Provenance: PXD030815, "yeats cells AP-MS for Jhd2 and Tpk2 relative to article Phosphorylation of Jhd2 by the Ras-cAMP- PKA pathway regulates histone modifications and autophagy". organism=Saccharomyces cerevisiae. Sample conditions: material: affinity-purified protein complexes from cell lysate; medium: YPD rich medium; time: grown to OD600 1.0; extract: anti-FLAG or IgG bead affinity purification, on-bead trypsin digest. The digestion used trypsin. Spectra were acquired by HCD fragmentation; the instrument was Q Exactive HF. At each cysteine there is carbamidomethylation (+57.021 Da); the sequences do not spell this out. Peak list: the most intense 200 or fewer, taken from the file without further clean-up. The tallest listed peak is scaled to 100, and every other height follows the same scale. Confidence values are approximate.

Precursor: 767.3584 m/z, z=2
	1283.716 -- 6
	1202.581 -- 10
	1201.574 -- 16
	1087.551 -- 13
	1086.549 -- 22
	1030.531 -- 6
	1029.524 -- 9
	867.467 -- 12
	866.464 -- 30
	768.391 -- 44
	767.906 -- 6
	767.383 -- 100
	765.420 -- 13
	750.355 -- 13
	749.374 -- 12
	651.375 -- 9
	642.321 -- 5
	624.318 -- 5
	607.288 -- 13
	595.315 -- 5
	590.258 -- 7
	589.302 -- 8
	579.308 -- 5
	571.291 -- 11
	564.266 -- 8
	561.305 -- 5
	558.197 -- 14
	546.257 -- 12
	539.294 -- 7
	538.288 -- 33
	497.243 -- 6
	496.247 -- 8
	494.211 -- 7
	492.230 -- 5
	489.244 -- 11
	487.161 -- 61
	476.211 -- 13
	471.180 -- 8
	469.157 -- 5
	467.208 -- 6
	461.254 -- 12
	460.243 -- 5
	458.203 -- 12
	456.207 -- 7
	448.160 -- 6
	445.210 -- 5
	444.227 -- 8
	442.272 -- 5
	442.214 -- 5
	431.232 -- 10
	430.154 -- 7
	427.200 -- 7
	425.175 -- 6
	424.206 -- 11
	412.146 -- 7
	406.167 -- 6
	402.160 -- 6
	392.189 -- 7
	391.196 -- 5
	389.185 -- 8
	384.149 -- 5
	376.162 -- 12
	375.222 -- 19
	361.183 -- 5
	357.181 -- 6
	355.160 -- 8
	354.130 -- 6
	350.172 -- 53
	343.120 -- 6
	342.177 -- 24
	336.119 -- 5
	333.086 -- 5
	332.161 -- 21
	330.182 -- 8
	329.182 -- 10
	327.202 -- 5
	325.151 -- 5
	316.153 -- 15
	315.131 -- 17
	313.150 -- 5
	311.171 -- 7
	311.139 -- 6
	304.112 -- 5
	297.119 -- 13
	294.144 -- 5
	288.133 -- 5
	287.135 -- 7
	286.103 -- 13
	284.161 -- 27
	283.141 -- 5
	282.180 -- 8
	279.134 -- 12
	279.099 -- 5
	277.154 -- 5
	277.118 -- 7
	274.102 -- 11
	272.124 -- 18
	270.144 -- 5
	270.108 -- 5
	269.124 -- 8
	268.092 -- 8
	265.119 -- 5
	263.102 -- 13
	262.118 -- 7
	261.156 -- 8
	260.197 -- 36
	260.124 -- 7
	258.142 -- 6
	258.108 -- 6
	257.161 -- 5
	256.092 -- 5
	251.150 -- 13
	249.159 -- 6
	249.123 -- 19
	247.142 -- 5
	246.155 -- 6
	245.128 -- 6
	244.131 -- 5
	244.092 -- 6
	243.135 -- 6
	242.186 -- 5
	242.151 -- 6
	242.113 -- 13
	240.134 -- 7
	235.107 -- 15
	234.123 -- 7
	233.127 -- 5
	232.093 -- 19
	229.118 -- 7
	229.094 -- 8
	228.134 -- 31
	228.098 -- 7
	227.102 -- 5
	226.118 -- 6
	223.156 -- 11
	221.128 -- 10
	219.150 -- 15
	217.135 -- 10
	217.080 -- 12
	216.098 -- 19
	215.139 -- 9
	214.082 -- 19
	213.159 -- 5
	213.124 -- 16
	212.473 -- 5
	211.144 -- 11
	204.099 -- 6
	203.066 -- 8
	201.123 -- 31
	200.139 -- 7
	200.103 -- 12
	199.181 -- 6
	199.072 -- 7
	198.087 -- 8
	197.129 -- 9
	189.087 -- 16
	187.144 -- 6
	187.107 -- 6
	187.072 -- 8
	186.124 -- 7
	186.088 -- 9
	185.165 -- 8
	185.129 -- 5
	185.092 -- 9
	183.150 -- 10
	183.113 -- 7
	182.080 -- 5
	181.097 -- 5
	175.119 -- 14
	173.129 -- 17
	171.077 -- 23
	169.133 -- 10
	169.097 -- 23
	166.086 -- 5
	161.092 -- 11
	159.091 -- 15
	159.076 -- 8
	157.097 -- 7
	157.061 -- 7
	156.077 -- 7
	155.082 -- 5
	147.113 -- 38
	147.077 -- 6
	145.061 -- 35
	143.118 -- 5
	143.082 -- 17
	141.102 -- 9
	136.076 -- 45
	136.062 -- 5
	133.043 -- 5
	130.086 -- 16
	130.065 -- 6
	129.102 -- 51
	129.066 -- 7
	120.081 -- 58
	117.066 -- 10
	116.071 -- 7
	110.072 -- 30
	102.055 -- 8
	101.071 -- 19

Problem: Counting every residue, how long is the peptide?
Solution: Its length is 14 residues.

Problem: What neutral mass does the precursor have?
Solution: Subtract 1.00728 from the m/z and multiply the result by 2: 1532.702 Da.

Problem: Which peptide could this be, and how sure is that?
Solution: SGSTDGYTNIYDLK (confident)

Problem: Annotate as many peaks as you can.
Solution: y1 147.113, y2 260.197, y3 375.222, y4 538.288, y5 651.375, y6 765.420, y7 866.464, y8 1029.524, y9 1086.549, y10 1201.574, b2 145.061, b3 232.093, y1-H2O 129.102, y1-NH3 130.086, y2-H2O 242.186, b3-H2O 214.082, b4-H2O 315.131, b5-H2O 430.154, a2 117.066, a3 204.099, internal-TDG-H2O 256.092, internal-TDG 274.102, internal-STD-H2O 286.103, internal-STD 304.112, internal-TNI-H2O 311.171, internal-TNI 329.182, internal-DGY 336.119, internal-NIY 391.196, Imm-Y 136.076, y4 iso1 539.294, y7 iso1 867.467, y8 iso1 1030.531, y9 iso1 1087.551, y10 iso1 1202.581

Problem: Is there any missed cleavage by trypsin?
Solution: No.

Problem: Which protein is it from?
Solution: Uncharacterized WD repeat-containing protein YNL035C (YNL035C, P53962), residues 166 to 179.

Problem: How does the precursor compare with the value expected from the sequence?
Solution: theoretical_mz=767.3570; error=+1.8 ppm.